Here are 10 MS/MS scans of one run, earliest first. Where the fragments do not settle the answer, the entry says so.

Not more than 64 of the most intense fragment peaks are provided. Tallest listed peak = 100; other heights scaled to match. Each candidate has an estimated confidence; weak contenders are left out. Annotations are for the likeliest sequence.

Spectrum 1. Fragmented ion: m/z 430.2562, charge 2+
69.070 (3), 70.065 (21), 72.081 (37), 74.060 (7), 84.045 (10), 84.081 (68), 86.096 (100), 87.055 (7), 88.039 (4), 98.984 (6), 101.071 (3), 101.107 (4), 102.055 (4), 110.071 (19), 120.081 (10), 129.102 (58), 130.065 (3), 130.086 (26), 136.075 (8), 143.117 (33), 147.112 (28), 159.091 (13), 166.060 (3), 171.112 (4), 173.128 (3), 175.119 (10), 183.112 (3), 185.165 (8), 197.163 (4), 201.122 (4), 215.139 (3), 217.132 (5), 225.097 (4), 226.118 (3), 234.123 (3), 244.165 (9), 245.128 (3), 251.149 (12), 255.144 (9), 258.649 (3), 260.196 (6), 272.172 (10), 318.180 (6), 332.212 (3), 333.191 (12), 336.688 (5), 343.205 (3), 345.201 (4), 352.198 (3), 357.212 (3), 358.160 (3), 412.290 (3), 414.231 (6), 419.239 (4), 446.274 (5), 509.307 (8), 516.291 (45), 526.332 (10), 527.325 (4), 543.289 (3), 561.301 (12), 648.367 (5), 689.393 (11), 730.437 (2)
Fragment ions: {"immonium K-NH3": 84.08, "immonium L/I": 86.10, "immonium D": 88.04, "immonium K": 101.11, "y1-H2O": 129.10, "y1-NH3": 130.09, "a2": 143.12, "y1": 147.11, "immonium W": 159.09, "b2": 171.11, "y2": 333.19, "y5-NH3++": 336.69, "y5++": 345.20, "int LKD": 357.21, "b4": 414.23, "y3": 446.27, "b5-H2O": 509.31, "y4-H2O": 543.29, "y4": 561.30, "y5": 689.39}
Possible identities:
1) GLKDIWK, 0.85

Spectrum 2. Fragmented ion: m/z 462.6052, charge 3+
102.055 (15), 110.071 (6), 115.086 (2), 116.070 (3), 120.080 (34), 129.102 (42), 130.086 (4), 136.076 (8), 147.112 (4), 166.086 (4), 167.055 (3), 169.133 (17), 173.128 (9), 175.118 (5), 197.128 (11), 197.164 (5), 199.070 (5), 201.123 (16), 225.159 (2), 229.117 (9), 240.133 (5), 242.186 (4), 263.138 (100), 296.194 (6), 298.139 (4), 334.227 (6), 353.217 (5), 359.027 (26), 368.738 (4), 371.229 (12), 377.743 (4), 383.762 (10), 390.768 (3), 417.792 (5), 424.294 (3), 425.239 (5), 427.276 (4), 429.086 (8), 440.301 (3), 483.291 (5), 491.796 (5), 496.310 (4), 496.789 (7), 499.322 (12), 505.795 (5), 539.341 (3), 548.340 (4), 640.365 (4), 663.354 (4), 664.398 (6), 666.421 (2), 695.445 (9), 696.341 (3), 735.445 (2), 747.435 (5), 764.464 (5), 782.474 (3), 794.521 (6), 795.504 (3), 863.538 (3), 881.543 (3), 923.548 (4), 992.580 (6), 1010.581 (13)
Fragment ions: none made
Possible identities: unassigned

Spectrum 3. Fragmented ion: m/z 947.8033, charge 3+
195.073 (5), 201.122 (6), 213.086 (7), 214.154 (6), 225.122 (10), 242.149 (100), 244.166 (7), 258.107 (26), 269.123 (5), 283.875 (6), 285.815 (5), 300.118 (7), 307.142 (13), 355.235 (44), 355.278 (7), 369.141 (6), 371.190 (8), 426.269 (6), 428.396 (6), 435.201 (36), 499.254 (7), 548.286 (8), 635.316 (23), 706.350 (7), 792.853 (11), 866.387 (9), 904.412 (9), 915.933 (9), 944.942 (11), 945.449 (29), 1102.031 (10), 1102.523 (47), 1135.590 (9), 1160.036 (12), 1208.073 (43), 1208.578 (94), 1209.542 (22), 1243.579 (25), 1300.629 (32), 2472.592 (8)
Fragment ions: none made
Possible identities: unidentified

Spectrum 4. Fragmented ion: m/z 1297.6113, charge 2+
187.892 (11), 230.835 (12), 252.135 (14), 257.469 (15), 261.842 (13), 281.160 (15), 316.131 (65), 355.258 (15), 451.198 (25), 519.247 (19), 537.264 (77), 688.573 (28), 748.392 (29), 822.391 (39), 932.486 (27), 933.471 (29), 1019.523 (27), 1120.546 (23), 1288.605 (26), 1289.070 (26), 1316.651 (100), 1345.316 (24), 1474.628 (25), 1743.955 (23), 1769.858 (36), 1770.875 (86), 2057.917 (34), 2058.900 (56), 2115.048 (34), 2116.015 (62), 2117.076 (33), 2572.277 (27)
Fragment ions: none made
Possible identities: unknown

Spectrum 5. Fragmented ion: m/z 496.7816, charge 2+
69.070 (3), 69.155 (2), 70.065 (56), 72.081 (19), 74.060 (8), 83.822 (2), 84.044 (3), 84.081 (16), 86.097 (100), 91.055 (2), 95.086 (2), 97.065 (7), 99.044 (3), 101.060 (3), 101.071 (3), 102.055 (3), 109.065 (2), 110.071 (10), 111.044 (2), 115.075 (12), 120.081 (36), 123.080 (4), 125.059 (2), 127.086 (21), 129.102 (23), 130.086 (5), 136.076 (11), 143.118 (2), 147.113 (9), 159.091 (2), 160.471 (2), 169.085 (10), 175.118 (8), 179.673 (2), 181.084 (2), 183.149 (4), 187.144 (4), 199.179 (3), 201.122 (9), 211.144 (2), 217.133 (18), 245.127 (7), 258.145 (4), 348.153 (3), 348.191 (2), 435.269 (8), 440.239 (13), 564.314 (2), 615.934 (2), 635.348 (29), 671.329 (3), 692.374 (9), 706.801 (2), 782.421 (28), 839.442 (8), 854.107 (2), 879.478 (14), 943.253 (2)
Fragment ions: {"immonium P": 70.07, "immonium L/I": 86.10, "immonium F": 120.08, "immonium Y": 136.08, "y1": 175.12, "a2": 183.15, "int SI": 201.12, "b2": 211.14, "int PF-CO": 217.13, "int PF": 245.13, "y7++": 440.24, "y5": 635.35, "y6": 782.42, "y7": 879.48}
Possible identities:
1) IPFYSIPR, 0.30

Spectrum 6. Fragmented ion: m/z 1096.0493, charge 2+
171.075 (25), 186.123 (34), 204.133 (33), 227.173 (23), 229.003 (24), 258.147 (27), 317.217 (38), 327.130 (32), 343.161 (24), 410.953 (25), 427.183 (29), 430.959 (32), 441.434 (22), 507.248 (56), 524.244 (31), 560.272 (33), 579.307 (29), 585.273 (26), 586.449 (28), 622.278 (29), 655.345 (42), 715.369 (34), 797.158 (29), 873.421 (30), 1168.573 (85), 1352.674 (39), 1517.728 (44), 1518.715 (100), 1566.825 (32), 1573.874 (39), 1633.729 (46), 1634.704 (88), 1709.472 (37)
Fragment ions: none made
Possible identities: unidentified

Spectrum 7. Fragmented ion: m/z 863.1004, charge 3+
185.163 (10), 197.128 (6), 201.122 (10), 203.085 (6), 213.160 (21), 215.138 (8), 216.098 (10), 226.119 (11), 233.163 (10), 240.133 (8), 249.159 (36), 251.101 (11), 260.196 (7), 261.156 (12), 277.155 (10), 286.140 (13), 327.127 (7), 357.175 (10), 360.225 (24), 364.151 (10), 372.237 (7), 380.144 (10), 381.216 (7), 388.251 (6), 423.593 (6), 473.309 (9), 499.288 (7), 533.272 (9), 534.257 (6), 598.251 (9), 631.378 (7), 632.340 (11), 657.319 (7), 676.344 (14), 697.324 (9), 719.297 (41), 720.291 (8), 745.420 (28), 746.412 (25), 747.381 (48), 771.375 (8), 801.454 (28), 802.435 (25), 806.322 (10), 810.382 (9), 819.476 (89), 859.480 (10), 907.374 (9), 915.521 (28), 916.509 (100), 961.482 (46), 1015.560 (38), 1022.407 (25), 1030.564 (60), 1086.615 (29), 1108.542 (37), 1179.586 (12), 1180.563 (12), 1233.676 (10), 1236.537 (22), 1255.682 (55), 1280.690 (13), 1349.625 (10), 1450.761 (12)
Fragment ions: {"y2": 260.20, "int GID": 286.14, "int QEV": 357.18, "y3": 388.25, "y4-NH3": 499.29, "b4": 533.27, "b5": 632.34, "y5": 676.34, "b6": 745.42, "y6": 747.38, "y20+++": 771.38, "b7": 802.44, "b8": 915.52, "y8": 961.48, "b9": 1030.56, "y9": 1108.54, "y10": 1179.59}
Possible identities:
1) KFQEVIGIDYSQAFVDAC[Carbamidomethyl]QQLK, 0.99

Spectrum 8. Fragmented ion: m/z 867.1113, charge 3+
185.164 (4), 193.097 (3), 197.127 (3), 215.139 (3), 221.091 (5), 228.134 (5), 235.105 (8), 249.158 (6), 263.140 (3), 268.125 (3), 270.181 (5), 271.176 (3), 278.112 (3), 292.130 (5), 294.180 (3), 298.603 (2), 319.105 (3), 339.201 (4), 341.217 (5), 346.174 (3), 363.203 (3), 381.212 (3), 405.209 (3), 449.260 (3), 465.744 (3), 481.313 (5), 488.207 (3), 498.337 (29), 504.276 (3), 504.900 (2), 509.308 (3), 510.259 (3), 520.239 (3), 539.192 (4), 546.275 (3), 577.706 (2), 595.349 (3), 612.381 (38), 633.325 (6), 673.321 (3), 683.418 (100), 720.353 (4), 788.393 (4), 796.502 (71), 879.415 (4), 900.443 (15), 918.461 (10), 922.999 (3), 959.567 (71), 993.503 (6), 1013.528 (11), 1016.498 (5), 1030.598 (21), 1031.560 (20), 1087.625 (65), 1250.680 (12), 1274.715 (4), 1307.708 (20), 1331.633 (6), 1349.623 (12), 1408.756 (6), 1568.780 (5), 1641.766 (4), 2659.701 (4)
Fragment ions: none made
Possible identities: no confident match

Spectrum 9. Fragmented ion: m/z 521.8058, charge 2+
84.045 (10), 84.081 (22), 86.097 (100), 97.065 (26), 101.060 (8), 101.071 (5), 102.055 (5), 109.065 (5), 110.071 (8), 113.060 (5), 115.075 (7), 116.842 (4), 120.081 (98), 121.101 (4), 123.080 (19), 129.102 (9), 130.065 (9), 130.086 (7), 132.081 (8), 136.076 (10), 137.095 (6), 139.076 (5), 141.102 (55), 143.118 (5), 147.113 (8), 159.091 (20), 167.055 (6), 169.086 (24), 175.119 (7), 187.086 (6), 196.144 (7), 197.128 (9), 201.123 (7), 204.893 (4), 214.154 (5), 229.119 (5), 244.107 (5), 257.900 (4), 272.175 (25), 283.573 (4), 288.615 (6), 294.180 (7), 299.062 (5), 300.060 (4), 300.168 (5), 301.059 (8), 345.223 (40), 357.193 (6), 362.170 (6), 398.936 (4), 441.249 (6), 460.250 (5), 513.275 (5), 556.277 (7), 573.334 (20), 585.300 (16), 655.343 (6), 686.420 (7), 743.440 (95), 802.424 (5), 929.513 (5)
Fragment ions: {"immonium L/I": 86.10, "immonium W": 159.09, "y1": 175.12, "a2": 272.18, "b2": 300.17, "y3": 345.22, "b3": 357.19, "y4": 460.25, "y5": 573.33, "y6": 686.42, "y7": 743.44, "y8": 929.51}
Possible identities:
1) LWGIIDLGR, 0.99

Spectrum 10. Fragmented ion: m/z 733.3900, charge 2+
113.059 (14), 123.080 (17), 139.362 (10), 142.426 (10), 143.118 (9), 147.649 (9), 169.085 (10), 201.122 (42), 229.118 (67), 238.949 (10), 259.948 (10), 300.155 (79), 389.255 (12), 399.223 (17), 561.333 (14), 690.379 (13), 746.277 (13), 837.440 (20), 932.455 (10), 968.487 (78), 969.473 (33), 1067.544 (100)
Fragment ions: none made
Possible identities: not identified

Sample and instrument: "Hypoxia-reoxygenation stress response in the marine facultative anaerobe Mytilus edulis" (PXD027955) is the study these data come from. This one is from Mytilus edulis. Experimental condition: material: digestive gland mitochondria; extract: phosphoprotein enrichment; treatment: normoxic control. Protease for the digest: trypsin. MS used: Q Exactive.